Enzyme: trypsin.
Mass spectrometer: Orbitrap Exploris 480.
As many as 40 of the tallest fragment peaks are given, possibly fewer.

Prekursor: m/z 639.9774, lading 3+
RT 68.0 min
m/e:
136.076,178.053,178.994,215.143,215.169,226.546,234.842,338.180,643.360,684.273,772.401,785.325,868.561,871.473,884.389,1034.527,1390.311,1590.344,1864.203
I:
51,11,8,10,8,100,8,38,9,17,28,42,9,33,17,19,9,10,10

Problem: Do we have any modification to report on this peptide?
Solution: Yes, record carbamidomethylation on C11.

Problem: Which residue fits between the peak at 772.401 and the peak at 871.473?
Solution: The separation is 99.072, consistent with valine (V) at residue mass 99.068.

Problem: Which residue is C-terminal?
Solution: Arginine (R)

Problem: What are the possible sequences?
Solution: RLPFEEVYVTC[Carbamidomethyl]ADYR, probability 99%

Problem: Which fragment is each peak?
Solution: [(136.076, "imm Y"), (338.180, "y2"), (643.360, "b5"), (684.273, "y5"), (772.401, "b6"), (785.325, "y6"), (871.473, "b7"), (884.389, "y7"), (1034.527, "b8")]

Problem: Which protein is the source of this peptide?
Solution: Methylthioribose-1-phosphate isomerase (mtnA, A0A1M7RUE6), residues 22 to 36.

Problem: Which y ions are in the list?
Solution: y2, y5, y6 and y7.

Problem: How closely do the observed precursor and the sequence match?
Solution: The m/z should be 639.9770 in theory, so the error is +0.7 ppm.

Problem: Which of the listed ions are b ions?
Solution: b5, b6, b7 and b8.